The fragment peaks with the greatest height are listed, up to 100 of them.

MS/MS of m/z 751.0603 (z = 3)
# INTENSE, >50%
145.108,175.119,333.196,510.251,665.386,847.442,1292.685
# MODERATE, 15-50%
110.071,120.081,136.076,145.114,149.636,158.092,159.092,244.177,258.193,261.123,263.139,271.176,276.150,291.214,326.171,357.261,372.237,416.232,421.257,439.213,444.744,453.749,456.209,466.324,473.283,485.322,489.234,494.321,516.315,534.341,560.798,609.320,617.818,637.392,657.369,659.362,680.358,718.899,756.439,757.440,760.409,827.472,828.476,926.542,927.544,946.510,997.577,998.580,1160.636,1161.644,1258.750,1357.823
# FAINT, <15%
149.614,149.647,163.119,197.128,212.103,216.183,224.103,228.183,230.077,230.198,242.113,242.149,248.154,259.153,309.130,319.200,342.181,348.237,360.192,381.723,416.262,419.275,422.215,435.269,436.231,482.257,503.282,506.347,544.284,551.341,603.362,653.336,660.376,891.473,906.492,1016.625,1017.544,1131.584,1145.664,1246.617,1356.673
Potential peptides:
1) (itraq4)-VIHGNPSGVDNAVSTWGGALR, 99%
Calculated monoisotopic mass: 2250.1627 Da
Precursor error: -1.6 ppm
Intensity explained: 47%
Cleavages seen: 17 of 20
Protein match: Mevalonate kinase (Mvk, Q9R008)
Organism: Mus musculus
Ion assignments:
mz,ion
175.119,y1
416.262,y4
473.283,y5
659.362,y6
760.409,y7
847.442,y8
946.510,y9
1017.544,y10
1131.584,y11
1246.617,y12
244.177,b1
357.261,b2
494.321,b3
551.341,b4
665.386,b5
333.196,b5(2+)
381.723,b6(2+)
906.492,b8
453.749,b8(2+)
503.282,b9(2+)
560.798,b10(2+)
617.818,b11(2+)
653.336,b12(2+)
158.092,y1-NH3
271.176,y2-NH3
416.232,b7-H2O(2+)
444.744,b8-H2O(2+)
216.183,a1
466.324,a3
637.392,a5
224.103,int. PSG-H2O
242.113,int. PSG
242.149,int. GAL
309.130,int. HGN
422.215,int. IHGN
456.209,int. PSGVD
110.071,imm. H
159.092,imm. W
145.108,intact tag

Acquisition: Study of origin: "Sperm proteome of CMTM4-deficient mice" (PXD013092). The sample material stems from Mus musculus. Conditions of this sample: material: sperm; itraq mix: Cmtm4 knockout and wild type. Enzyme used for proteolysis: trypsin. For these measurements the instrument was Q Exactive.